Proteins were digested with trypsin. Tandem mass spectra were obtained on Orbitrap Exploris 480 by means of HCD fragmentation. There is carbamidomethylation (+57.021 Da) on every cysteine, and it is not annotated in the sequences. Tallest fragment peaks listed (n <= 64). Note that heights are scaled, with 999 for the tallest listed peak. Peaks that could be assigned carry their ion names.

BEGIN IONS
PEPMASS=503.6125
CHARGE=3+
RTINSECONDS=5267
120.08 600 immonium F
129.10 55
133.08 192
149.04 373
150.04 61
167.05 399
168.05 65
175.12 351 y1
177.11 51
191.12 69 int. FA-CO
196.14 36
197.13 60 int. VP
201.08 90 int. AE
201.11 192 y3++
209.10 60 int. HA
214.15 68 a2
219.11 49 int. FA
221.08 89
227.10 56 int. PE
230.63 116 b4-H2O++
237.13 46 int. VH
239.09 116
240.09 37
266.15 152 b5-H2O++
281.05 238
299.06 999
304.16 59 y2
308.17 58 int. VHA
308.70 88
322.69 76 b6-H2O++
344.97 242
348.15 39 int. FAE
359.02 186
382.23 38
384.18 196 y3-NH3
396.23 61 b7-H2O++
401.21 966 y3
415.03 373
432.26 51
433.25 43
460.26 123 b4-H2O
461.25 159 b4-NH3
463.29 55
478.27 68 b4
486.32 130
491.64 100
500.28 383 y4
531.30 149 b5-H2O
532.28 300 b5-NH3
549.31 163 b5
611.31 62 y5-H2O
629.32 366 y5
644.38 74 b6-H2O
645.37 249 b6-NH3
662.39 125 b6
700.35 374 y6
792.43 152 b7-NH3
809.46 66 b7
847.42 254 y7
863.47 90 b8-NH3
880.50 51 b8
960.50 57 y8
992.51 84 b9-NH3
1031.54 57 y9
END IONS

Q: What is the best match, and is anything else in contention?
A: QIVHALFAEVPER
Match confidence: 99%

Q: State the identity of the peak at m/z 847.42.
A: m/z 847.42 corresponds to y7, i.e. the last 7 residues (FAEVPER), charge 1+.

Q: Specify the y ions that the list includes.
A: y1, y2, y3, y4, y5, y6, y7, y8 and y9.